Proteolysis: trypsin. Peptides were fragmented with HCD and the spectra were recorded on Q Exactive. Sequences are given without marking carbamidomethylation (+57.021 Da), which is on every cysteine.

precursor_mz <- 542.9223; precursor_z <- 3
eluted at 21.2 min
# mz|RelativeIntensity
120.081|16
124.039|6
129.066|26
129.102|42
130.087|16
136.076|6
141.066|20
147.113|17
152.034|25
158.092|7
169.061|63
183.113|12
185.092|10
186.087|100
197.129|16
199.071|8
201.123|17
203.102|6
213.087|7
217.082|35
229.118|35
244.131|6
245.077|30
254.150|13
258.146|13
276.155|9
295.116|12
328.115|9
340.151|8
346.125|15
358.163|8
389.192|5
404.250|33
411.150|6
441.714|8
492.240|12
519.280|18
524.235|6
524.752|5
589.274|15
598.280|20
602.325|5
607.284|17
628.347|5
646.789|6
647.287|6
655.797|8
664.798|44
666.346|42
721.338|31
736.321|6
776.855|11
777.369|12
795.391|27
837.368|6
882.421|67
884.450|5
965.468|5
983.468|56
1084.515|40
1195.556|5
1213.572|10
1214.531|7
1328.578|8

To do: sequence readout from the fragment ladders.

The 3+ precursor at m/z 542.9223 corresponds to a neutral mass of 1625.745 Da.

Here is the y series, read from the C-terminus and starting from water plus a proton (19.018):
y1 147.113: +128.095 = K
y2 276.155: +129.042 = E
y3 404.250: +128.095 = K
y4 519.280: +115.030 = D
y5 666.346: +147.066 = F
y6 795.391: +129.045 = E
y7 882.421: +87.030 = S
y8 983.468: +101.047 = T
y9 1084.515: +101.047 = T
y11 1328.578: +244.063 = possibly D + E
Step from the final y ion to the whole peptide (MH+): 298.17 = an unread stretch

Together the steps give [298.17][244.063]TTSEFDKEK, with each open stretch written as its mass.

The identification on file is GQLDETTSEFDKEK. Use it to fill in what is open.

- GQL: calculated 298.164, observed 298.17
- DE: calculated 244.070, observed 244.063
Peptide mass: 1625.742 Da (calculated).

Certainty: secure
Identified fragments: 147.11 -> y1 | 276.16 -> y2 | 404.25 -> y3 | 519.28 -> y4 | 666.35 -> y5 | 795.39 -> y6 | 882.42 -> y7 | 441.71 -> y7^2 | 983.47 -> y8 | 492.24 -> y8^2 | 1084.52 -> y9 | 607.28 -> y10^2 | 1328.58 -> y11 | 664.80 -> y11^2 | 721.34 -> y12^2 | 186.09 -> b2 | 129.10 -> y1-H2O | 130.09 -> y1-NH3 | 258.15 -> y2-H2O | 389.19 -> y6-H2O^2 | 1195.56 -> y10-H2O | 598.28 -> y10-H2O^2 | 655.80 -> y11-H2O^2 | 776.86 -> y13-NH3^2 | 169.06 -> b2-NH3 | 158.09 -> a2 | 185.09 -> internal-TT-H2O | 199.07 -> internal-SE-H2O | 201.12 -> internal-LD-CO | 203.10 -> internal-TT | 217.08 -> internal-SE | 229.12 -> internal-LD | 244.13 -> internal-DK | 245.08 -> internal-DE | 328.12 -> internal-DET-H2O | 340.15 -> internal-LDE-H2O | 346.13 -> internal-DET | 358.16 -> internal-LDE | 120.08 -> imm(F)